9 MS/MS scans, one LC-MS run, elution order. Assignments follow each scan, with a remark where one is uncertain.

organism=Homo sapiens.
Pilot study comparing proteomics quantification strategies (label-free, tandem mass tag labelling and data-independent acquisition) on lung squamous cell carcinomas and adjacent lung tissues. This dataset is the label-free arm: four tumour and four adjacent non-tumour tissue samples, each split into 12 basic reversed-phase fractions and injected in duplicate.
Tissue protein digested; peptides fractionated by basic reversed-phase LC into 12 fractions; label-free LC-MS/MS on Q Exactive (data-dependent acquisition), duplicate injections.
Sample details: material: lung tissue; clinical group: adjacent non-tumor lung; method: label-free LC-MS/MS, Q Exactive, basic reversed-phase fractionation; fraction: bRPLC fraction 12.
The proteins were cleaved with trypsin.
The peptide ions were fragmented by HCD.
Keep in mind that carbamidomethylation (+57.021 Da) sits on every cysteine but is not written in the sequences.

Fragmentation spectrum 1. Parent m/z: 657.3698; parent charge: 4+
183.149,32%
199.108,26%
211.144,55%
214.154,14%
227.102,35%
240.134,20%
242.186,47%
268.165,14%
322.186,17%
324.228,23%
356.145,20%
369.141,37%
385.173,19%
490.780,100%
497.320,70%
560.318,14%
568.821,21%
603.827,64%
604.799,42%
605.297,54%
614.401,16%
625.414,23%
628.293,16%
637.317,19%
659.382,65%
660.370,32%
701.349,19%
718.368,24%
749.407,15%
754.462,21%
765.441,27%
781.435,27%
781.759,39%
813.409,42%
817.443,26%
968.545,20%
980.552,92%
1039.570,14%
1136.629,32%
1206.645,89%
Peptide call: [Carbamyl]-LKPATDKDGKPLLPEPEEKPKPR (confidence 90%)
Modifications: carbamylation on the N-terminus
Precursor mass error: +0.4 ppm
Backbone bonds with an ion: 8 of 22
Protein's organism: Homo sapiens
Fragment annotation:
183.149,PL-28 internal
199.108,PE-28 internal
211.144,PL internal
227.102,PE internal
268.165,b2-17
324.228,PLL internal
356.145,EPE internal
385.173,PATD internal
490.780,y8^2+
497.320,y4
603.827,y10^2+
625.414,y5
628.293,PATDKD internal
660.370,y11^2+
754.462,y6
765.441,y13^2+
781.435,y21^3+
980.552,y8
1206.645,y10

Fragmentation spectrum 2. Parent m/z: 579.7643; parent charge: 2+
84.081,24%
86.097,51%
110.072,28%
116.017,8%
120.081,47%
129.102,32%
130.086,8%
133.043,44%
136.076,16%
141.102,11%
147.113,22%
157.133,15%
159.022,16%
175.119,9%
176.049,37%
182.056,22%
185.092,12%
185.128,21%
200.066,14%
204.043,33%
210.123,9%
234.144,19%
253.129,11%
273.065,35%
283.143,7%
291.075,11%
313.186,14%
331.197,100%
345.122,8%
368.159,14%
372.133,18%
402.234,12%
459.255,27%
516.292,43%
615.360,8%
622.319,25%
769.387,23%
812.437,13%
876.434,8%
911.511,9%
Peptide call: [Carbamyl]-CSVFYGAPSK (confidence 99%)
Modifications: carbamylation on the N-terminus
Precursor mass error: -3.0 ppm
Backbone bonds with an ion: 9 of 9
Fragment annotation:
84.081,imm(K-17)
120.081,imm(F)
129.102,y1-18
130.086,y1-17
133.043,imm(C(cam))
136.076,imm(Y)
147.113,y1
176.049,a1
185.092,PS internal
204.043,b1
234.144,y2
273.065,b2-18
291.075,b2
313.186,y3-18
331.197,y3
368.159,FYG internal
372.133,b3-18
402.234,y4
459.255,y5
622.319,y6
769.387,y7

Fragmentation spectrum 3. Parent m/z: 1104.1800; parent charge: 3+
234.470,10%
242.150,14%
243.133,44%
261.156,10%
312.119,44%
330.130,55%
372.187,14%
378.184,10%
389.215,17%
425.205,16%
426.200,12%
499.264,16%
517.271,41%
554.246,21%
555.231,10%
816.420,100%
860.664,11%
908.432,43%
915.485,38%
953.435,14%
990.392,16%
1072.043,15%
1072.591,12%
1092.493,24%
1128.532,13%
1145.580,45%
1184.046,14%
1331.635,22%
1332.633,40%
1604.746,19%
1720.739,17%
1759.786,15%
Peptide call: EAELENSGLALYDGKDGTDGETEVGEIQQNK with an M+1 precursor (confidence 85%)
Modifications: none
Backbone bonds with an ion: 10 of 30
Protein's organism: Homo sapiens
Fragment annotation:
242.150,IQ internal
243.133,EL internal
261.156,y2
312.119,b3-18
330.130,b3
372.187,y3-17
389.215,y3
425.205,b4-18
499.264,y4-18
517.271,y4
554.246,b5-18
816.420,y7
915.485,y8
1145.580,y10
1184.046,y22^2+
1331.635,y12
1332.633,y12 isotope
1604.746,y15

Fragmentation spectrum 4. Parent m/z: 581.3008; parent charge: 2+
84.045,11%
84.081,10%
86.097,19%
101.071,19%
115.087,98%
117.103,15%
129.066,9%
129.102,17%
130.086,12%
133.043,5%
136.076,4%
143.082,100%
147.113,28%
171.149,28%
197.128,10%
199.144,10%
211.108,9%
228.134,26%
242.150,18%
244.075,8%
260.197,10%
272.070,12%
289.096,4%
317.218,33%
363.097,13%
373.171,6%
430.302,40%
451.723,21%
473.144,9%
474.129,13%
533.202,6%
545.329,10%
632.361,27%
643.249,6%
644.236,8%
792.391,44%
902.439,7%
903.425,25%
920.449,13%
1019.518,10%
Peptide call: [Carbamyl]-VVQCSDLGLK (confidence 99%)
Modifications: carbamylation on the N-terminus
Precursor mass error: +0.9 ppm
Backbone bonds with an ion: 9 of 9
Protein's organism: Homo sapiens
Fragment annotation:
84.045,imm(Q-17)
84.081,imm(K-17)
86.097,imm(L/I)
101.071,imm(Q)
115.087,a1
129.102,y1-18
130.086,y1-17
133.043,imm(C(cam))
143.082,b1
147.113,y1
228.134,VQ internal
242.150,b2
260.197,y2
289.096,QC internal
317.218,y3
363.097,CSD internal
373.171,SDLG internal
430.302,y4
451.723,y8-18^2+
545.329,y5
632.361,y6
792.391,y7
902.439,y8-18
903.425,y8-17
920.449,y8
1019.518,y9

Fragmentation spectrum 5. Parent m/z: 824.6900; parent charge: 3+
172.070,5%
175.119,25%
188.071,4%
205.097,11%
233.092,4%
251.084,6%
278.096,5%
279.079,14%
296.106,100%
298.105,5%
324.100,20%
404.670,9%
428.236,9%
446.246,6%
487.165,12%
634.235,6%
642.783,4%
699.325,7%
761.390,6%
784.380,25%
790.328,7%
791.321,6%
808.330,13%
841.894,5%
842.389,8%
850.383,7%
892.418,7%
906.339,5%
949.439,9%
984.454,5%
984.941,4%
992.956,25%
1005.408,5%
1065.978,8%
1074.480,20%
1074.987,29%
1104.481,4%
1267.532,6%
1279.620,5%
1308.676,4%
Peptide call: CYYSNTDAVIYVVDSCDRDR with an M+1 precursor (confidence 90%)
Modifications: only the fixed ones
Backbone bonds with an ion: 11 of 19
Protein's organism: Homo sapiens
Fragment annotation:
175.119,y1
296.106,a2
324.100,b2
404.670,y6^2+
428.236,y3-18
446.246,y3
487.165,b3
642.783,y10^2+
699.325,y11^2+
784.380,y13^2+
790.328,y6-18
808.330,y6
841.894,y14^2+
842.389,y14^2+ isotope
892.418,y15^2+
906.339,y7-17
949.439,y16^2+
992.956,y17^2+
1005.408,y8-17
1065.978,y18-17^2+
1074.480,y18^2+
1074.987,y18^2+ isotope
1104.481,y9-17
1267.532,y10-17

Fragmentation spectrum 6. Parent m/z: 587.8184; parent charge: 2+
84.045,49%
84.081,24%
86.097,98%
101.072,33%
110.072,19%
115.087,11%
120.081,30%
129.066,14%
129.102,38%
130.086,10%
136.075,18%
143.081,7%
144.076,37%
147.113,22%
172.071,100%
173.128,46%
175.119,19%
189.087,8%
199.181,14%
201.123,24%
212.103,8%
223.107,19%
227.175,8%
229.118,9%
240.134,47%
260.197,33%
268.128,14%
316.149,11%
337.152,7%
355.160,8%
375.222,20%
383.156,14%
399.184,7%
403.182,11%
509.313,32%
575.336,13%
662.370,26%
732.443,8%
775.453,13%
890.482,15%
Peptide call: [Carbamyl]-QIDLSTVDLK (confidence 99%)
Modifications: carbamylation on the N-terminus
Precursor mass error: -1.6 ppm
Backbone bonds with an ion: 8 of 9
Protein's organism: Homo sapiens
Fragment annotation:
84.045,imm(Q-17)
84.081,imm(K-17)
86.097,imm(L/I)
101.072,imm(Q)
129.102,y1-18
130.086,y1-17
144.076,a1
147.113,y1
172.071,b1
173.128,LS-28 internal
189.087,ST internal
201.123,LS internal
229.118,ID internal
260.197,y2
268.128,b2-17
316.149,DLS internal
375.222,y3
383.156,b3-17
403.182,STVD internal
575.336,y5
662.370,y6
775.453,y7
890.482,y8

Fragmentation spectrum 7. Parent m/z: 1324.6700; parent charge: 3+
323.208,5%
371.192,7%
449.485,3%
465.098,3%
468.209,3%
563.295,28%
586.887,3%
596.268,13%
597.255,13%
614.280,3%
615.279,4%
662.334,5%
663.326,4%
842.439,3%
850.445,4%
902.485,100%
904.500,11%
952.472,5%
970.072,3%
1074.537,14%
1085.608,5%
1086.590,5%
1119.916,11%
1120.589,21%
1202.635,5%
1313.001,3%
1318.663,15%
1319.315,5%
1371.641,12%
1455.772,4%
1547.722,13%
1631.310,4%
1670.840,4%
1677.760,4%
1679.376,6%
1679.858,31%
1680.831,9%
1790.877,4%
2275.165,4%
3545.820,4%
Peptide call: QELNEPPKQ[Deamidated]STSFLVLQEILESEEKGDPNKPSGFR (confidence 40%); else QELNEPPKQSTSFLVLQEILESEEKGDPNKPSGFR with an M+1 precursor (confidence 30%); else QELNEPPKQSTSFLVLQ[Deamidated]EILESEEKGDPNKPSGFR (confidence 20%)
Protein's organism: Homo sapiens
Fragment annotation (first sequence):
323.208,PPK internal
371.192,b3
468.209,b4-17
563.295,y5
596.268,b5-18
597.255,b5-17
614.280,b5
850.445,b15^2+
902.485,y8
1074.537,y10
1202.635,y11
1318.663,precursor-18^3+
1547.722,y14
1631.310,y29^2+
1670.840,y30-18^2+
1679.858,y30^2+

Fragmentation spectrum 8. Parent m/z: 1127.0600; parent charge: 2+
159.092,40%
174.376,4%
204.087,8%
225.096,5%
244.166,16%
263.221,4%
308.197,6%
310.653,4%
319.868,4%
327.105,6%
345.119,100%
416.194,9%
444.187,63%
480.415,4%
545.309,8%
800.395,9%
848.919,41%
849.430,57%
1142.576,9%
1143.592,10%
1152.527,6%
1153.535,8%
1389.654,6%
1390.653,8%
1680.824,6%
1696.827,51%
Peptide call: [Carbamyl]-DWVIPPISCPENEKGPFPK (confidence 90%)
Modifications: carbamylation on the N-terminus
Precursor mass error: +5.3 ppm
Backbone bonds with an ion: 8 of 18
Protein's organism: Homo sapiens
Fragment annotation:
159.092,imm(W)
244.166,y2
308.197,IPP internal
327.105,b2-18
345.119,b2
416.194,a3
444.187,b3
545.309,y5
800.395,y14^2+
848.919,y15^2+
1142.576,y10
1389.654,y12
1390.653,y12 isotope
1696.827,y15

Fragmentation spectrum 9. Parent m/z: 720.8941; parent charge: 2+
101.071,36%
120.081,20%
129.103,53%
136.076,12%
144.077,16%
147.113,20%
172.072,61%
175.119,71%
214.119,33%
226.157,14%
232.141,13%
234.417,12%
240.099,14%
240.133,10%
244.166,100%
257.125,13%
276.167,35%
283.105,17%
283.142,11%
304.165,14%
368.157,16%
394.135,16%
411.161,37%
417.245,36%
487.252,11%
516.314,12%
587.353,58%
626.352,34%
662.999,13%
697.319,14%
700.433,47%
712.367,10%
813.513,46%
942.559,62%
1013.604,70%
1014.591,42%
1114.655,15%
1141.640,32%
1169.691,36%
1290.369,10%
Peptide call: [Carbamyl]-QQQAELLAVIER (confidence 99%)
Modifications: carbamylation on the N-terminus
Precursor mass error: +0.3 ppm
Backbone bonds with an ion: 11 of 11
Protein's organism: Homo sapiens
Fragment annotation:
101.071,imm(Q)
144.077,a1
172.072,b1
175.119,y1
257.125,QQ internal
283.105,b2-17
304.165,y2
411.161,b3-17
417.245,y3
516.314,y4
587.353,y5
626.352,y11-18^2+
700.433,y6
712.367,precursor-17^2+
813.513,y7
942.559,y8
1013.604,y9
1141.640,y10